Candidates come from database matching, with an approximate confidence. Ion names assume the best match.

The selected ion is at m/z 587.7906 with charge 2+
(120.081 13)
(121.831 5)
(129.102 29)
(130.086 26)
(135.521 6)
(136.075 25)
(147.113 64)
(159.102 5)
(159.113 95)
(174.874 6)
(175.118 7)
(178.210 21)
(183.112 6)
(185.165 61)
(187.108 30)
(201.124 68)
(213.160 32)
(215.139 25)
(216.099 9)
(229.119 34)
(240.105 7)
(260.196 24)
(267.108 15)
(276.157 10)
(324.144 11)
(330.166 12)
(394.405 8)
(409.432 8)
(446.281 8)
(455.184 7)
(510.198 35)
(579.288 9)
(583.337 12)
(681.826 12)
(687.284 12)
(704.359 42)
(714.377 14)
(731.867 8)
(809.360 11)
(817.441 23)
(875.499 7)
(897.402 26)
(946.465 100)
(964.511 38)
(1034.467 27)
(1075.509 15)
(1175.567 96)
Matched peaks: y1+ +K 147.113, y2+ +L 260.196, y3+ +W 446.281, y4+ +H 583.337, y5+ +M 714.377, y7+ +TM 946.465, y8+ +E 1075.509, b2+ +VE 229.119, b3+ +T 330.166, y1-H2O+ 129.102, y1-NH3+ 130.086, a2+ 201.124, int(MHW) 455.184
Likeliest peptide: VETMMHWLK
Estimated confidence: almost certain, 99%
Chemical formula: C53H83N13O13S2; Mass error: -0.7 ppm; Intensity explained: 36%; Backbone bonds with an ion: 8 of 8; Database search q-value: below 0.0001; Measured neutral mass: 1173.567 Da; Stretches of unproven order: none

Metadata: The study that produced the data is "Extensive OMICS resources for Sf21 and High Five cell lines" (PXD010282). Species listed for the study: Spodoptera frugiperda and Trichoplusia ni. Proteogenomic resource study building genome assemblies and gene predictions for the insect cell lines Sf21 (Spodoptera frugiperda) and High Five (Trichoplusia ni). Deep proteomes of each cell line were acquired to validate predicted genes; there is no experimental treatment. Experimental condition: strain: High Five; material: cells; extract: tryptic peptides, high pH reversed-phase prefractionated; method: MaxQuant Andromeda peak list, HCD FTMS. The peptides come from proteins digested with trypsin. Peaks come from MaxQuant's processed lists, in which most multiply charged fragments are given as 1+.